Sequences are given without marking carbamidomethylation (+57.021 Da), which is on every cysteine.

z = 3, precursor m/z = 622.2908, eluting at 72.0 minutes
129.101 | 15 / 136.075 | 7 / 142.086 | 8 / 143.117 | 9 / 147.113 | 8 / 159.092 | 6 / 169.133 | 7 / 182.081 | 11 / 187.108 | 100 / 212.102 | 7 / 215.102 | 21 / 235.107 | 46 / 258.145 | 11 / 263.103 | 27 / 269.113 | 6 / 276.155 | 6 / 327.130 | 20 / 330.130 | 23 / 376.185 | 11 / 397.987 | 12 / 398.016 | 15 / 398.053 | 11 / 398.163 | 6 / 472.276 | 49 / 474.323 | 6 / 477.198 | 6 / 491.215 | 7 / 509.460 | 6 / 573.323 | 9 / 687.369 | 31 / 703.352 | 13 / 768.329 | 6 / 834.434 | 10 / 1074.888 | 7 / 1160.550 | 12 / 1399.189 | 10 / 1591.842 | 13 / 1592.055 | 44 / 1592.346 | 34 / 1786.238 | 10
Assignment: DVDFLDPNDFNTPVEK (99%)
Modified residues: none
Molecular formula: C83H121N19O30
Precursor error: -1.1 ppm
Cleavages seen: 10 of 15
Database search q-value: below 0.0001
Taxon: Schistosoma mansoni
Residues the ladder does not order: D1-V2, L5-D6, P7-D9, P13-V14
Explained peaks: y1-H2O 129.101 | y1 147.113 | a2 187.108 | PN internal 212.102 | b2 215.102 | DF-CO internal 235.107 | y2-H2O 258.145 | DF internal 263.103 | y2 276.155 | DPN internal 327.130 | b3 330.130 | DFL internal 376.185 | y4 472.276 | b4 477.198 | DFLD internal 491.215 | y5 573.323 | y6 687.369 | y7 834.434 | y10 1160.550

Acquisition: The sample material stems from Schistosoma mansoni. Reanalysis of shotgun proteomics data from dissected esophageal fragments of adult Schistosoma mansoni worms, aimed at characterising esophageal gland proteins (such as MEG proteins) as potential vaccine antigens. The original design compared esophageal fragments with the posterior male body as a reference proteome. The sample: material: esophageal fragment of adult worm; time: adult, 45 days after mouse infection. Digestion protease: trypsin. Instrument: Q Exactive HF.